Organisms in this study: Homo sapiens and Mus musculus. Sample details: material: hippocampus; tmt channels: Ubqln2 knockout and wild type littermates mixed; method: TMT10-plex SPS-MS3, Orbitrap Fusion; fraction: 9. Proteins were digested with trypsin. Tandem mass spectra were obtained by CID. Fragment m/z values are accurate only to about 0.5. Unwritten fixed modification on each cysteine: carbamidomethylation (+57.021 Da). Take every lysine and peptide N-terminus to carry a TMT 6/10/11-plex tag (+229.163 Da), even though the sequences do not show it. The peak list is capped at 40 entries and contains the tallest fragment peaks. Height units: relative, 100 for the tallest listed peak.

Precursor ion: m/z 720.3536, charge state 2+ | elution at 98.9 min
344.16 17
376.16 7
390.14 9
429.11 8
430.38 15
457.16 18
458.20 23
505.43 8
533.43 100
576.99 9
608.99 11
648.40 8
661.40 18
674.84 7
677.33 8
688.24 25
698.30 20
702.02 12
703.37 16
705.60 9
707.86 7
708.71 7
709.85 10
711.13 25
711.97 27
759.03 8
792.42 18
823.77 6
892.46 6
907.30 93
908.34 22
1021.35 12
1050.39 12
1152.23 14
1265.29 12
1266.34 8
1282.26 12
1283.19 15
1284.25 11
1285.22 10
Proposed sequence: CTGLMDNMLR
Confidence in the match: 0.99
Theoretical neutral mass: 1438.6934 Da | Precursor error: -0.5 ppm | Matched intensity: 52% | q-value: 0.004 | Neutral mass: 1438.693 Da
Peak labels: b1 (390.14), y4 (533.43), y5 (648.40), b4 (661.40), precursor-H2O^2+ (711.13), b5 (792.42), y7 (892.46), b6 (907.30), b6 isotope (908.34), b7 (1021.35), y9 (1050.39), b8 (1152.23), b9 (1265.29), b9 isotope (1266.34)